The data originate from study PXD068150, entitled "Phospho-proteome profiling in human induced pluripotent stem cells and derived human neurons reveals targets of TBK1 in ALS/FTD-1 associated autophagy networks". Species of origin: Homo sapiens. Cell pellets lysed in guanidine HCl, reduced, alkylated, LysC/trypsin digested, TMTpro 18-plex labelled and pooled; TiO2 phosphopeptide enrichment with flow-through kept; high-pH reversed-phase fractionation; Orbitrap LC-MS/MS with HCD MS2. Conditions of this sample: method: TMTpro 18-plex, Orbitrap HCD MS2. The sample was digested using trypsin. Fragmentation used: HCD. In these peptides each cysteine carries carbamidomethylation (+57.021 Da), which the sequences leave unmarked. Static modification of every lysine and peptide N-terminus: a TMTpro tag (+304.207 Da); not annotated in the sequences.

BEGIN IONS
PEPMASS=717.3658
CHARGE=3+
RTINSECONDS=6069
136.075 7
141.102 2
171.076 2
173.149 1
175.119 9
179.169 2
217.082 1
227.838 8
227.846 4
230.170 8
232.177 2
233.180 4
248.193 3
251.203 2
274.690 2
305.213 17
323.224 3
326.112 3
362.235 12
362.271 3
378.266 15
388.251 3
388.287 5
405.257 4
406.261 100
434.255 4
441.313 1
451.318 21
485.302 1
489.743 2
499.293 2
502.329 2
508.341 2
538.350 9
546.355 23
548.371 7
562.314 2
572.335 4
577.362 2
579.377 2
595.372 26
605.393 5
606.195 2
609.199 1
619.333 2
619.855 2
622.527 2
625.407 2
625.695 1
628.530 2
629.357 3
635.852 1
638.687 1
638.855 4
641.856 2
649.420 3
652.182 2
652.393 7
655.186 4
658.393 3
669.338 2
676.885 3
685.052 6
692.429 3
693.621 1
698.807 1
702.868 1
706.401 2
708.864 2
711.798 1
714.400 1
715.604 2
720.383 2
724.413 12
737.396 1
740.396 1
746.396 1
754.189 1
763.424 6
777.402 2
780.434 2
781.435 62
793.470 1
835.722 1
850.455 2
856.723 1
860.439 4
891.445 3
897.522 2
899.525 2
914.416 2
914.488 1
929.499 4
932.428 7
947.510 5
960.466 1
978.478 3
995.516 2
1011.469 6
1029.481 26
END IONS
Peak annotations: y1 at 451.318, y2 at 548.371, y2^2+ at 274.690, y3 at 605.393, y4 at 692.429, y5 at 793.470, b1 at 434.255, b2 at 562.314, b3 at 619.333, b4 at 720.383, b5 at 777.402, b6 at 891.445, b7 at 978.478, b7-H2O at 960.466, a1 at 406.261, immonium Y at 136.075, tag ion at 305.213
Peptide candidates:
1. EQGTGNSYTDTSGPK, firm
Matched intensity: 32%
Bonds covered: 12 of 14
Observed mass: 2149.076 Da
Stretches of unproven order: Y8-D10